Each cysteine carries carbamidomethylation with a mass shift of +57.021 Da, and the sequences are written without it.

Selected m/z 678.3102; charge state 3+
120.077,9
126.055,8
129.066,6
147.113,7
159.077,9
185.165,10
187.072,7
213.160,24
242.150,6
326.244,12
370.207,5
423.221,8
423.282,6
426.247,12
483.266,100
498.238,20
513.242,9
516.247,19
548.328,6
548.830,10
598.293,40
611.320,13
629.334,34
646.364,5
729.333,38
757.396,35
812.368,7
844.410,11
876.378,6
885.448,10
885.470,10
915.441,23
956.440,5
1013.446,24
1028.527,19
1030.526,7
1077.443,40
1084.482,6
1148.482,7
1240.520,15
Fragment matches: 129.07: int AG, 185.17: int VL-CO, 213.16: int VL, 242.15: int LQ, 370.21: int LQQ, 426.25: y4, 483.27: y5, 498.24: b5-H2O, 516.25: b5, 598.29: y6, 611.32: b6-H2O, 629.33: b6, 729.33: y7, 757.40: b7, 812.37: y8-CH4SO, 885.45: b8, 1013.45: y11-CH4SO, 1077.44: y11, 1084.48: y12-CH4SO, 1148.48: y12
Ranking:
1) TPMSVLQQAGGSM[Oxidation]MDGPGPR: 98%
Modifications: oxidation on M13; Formula: C82H137N25O29S3; Theoretical neutral mass: 2031.9176 Da; Matched intensity: 71%; Bond coverage: 9 of 19; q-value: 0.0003; Protein match: Serine/arginine repetitive matrix protein 2 (SRRM2, Q9UQ35); Neutral mass: 2031.909 Da; Order not fixed by the main ion series: T1-V5, G10-M13, P17-R20

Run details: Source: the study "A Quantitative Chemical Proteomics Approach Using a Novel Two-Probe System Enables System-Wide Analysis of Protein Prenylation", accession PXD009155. The study's record names Homo sapiens and Mus musculus. Digestion protease: trypsin. MS used: Q Exactive.